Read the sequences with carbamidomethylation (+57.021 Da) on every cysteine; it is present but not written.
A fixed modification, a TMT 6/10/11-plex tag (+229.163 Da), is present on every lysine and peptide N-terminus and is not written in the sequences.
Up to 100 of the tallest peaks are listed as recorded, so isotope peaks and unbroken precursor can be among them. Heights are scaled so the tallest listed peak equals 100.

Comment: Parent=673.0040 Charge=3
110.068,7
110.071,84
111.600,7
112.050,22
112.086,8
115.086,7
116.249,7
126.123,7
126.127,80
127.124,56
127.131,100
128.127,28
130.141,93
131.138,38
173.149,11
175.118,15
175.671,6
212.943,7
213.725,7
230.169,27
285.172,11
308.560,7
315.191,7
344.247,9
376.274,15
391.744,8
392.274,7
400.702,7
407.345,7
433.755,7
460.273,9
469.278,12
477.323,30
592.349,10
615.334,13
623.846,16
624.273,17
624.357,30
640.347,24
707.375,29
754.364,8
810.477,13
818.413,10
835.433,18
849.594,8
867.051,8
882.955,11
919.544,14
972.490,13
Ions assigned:
* 376.274 = y1
* 477.323 = y2
* 592.349 = y3
* 707.375 = y4
* 835.433 = y5
* 972.490 = y6
* 818.413 = y5-17
* 285.172 = b3-98(2+)
* 810.477 = b5-98
* 640.347 = precursor-98(3+)
* 110.071 = Imm-H
* 112.086 = Imm-R-17
* 230.169 = cleaved tag
* 126.123 = tag reporter
* 126.127 = tag reporter
* 127.124 = tag reporter
* 127.131 = tag reporter
* 128.127 = tag reporter
* 130.141 = tag reporter
* 131.138 = tag reporter
Shortlist:
1) RNS(ph)LQHHQDDTK, probability 99%
Calculated monoisotopic mass: 2015.9944 Da
Precursor error: -2.1 ppm
Matched intensity: 70%
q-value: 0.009
Protein: Centrosomal protein of 128 kDa (CEP128, Q6ZU80)
Precursor neutral mass: 2015.990 Da

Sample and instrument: Sample origin: Homo sapiens. For digestion, trypsin was used. The mass spectrometer used for acquisition was Q Exactive.